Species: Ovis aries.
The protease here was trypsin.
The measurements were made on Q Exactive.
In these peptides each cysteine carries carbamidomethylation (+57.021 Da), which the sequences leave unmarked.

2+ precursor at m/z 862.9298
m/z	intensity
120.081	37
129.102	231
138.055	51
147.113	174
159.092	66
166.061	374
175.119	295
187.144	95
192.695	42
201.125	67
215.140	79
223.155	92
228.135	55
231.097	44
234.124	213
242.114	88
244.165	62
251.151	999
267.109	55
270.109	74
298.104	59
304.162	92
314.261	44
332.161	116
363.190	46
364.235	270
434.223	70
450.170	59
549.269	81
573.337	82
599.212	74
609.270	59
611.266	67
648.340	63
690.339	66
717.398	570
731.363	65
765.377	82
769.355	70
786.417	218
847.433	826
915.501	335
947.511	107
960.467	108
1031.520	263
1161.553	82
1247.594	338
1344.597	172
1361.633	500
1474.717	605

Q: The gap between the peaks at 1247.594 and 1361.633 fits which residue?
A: Gap: 114.039 | Match: asparagine (N) | Residue mass: 114.043

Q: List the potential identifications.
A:
* IHINSEAQDGSPLTSR | 99%

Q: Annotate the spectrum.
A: 251.15: b_2; 1474.72: y_14; 717.40: y_7; 1361.63: y_13; 1247.59: y_12; 175.12: y_1; 364.24: b_3; 1031.52: y_10; 1344.60: y_13-NH3; 960.47: y_9; 187.14: int. LT-CO; 223.16: a_2; 242.11: int. GSP; 573.34: y_5; 215.14: int. LT; 228.14: int. IN

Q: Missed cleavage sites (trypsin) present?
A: None.

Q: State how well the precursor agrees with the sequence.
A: Since the calculated m/z is 862.9317, the error works out to -2.2 ppm.